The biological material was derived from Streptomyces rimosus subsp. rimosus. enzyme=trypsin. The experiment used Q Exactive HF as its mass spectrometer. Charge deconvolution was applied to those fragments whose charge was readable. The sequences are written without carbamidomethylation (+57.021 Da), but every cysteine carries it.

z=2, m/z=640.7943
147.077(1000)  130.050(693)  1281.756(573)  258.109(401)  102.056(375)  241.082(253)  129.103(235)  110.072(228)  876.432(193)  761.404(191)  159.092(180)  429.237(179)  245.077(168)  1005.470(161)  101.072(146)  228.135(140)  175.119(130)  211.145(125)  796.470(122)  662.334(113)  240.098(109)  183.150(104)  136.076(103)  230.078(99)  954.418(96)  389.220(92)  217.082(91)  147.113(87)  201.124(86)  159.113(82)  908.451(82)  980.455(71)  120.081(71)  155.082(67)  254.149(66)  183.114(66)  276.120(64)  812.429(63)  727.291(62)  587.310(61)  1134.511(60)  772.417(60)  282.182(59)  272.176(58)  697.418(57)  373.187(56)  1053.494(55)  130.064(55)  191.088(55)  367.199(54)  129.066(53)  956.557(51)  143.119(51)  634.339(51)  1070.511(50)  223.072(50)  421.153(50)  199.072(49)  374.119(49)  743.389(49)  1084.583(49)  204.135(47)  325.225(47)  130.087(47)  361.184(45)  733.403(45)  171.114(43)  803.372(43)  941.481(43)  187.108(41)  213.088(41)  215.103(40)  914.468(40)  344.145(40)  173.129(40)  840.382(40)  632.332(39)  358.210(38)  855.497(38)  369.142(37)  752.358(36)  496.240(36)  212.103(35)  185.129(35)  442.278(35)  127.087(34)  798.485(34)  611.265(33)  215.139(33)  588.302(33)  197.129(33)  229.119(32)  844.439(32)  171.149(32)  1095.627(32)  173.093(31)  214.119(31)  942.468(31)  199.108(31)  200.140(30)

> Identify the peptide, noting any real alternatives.
KLM(ox)SWVDEEQ
Probability: 99%

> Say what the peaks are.
101.072: Imm-Q
102.056: Imm-E
129.066: y1-H2O
130.050: y1-NH3
147.077: y1
159.092: Imm-W
258.109: y2-H2O
276.120: y2
325.225: b3-CH4SO
344.145: internal-VDE
373.187: internal-SWV
374.119: internal-DEE
389.220: b3
421.153: internal-M(ox)SW
634.339: a5
662.334: b5
743.389: b6-H2O
761.404: b6
812.429: b7-CH4SO
876.432: b7
941.481: b8-CH4SO
1005.470: b8
1070.511: b9-CH4SO
1134.511: b9

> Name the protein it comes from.
Ketol-acid reductoisomerase (NADP(+)) (ilvC, A0ABY3YYL1), residues 323 to 332.

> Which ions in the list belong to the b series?
b3, b5, b6, b7, b8 and b9.

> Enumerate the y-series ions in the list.
y1 and y2.